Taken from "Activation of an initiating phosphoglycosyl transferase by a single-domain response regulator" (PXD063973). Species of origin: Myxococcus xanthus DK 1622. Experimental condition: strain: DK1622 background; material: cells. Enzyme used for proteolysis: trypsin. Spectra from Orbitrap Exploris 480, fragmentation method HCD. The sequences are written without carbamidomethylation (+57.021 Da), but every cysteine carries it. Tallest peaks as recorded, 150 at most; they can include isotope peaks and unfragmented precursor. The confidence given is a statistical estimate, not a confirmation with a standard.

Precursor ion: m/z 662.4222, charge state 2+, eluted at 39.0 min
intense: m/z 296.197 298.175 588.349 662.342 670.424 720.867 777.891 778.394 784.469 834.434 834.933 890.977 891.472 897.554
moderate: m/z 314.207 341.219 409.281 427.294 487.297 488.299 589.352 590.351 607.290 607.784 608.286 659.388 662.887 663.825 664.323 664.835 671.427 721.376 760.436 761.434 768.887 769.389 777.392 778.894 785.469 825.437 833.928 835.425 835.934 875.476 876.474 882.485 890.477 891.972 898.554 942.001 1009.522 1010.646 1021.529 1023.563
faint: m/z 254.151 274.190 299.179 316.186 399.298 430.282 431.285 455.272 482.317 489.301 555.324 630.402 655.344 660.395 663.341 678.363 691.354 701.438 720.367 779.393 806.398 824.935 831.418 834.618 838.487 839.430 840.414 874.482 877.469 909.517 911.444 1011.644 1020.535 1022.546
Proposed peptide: LSLLLNPVSLVR (prob. 0.90)
Modifications: none
Theoretical neutral mass: 1322.8286 Da
Precursor error: +1.0 ppm
Cleavages seen: 5 of 11
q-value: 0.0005
Protein: histidine kinase (MXAN_6951, Q1CX07)
Residues: 576-587
Species: Myxococcus xanthus
Identified fragments: 274.19: y2; 670.42: y6; 784.47: y7; 897.55: y8; 1010.65: y9; 314.21: b3; 427.29: b4; 296.20: b3-H2O; 409.28: b4-H2O; 399.30: a4; 341.22: internal LLN; 671.43: y6 iso1; 785.47: y7 iso1; 898.55: y8 iso1; 1011.64: y9 iso1